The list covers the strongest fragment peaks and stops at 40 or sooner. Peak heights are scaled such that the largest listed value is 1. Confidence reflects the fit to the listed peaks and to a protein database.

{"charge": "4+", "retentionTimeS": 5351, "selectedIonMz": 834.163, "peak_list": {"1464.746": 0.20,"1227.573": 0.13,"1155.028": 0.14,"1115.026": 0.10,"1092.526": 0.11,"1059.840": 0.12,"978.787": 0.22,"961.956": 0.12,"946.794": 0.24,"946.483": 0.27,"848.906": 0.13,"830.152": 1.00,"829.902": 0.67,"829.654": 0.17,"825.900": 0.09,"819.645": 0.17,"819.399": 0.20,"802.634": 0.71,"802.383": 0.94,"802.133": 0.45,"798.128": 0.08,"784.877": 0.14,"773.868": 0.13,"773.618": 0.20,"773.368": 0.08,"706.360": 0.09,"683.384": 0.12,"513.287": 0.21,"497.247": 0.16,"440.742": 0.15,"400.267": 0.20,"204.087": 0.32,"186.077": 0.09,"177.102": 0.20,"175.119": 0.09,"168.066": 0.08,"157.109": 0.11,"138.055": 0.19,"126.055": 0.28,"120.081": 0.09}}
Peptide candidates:
1. RPQDNLRPEGEFEQPEQEEWRPADRPK | 90%
PTMs: none
Elemental formula: C143H217N45O48
Matched intensity: 44%
Bond coverage: 9 of 26
Order not fixed by the main ion series: P2-D4, N5-R7, P8-E13, P15-E16, Q17-E19, W20-R21, P22-D24, R25-K27
Identified fragments: 120.081 F immonium | 400.267 y3 | 440.742 b7++ | 497.247 b4 | 513.287 y8++ | 683.384 y6 | 706.360 y11++ | 784.877 b13++ | 819.399 y13++ | 829.654 precursor-H2O++++ | 829.902 precursor-NH3++++ | 830.152 precursor-NH3++++ 13C | 848.906 b14++ | 961.956 b16++ | 978.787 b24+++ | 1059.840 y26+++ | 1155.028 b19++ | 1227.573 y20++

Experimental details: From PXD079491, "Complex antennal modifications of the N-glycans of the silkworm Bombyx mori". Source species: Bombyx mori. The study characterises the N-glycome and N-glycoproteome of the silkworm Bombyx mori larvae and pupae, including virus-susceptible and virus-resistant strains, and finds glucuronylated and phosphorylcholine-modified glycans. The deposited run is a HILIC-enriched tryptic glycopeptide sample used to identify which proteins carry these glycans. Proteins were proteolysed with trypsin. Instrument: Q Exactive HF (fragmentation by HCD).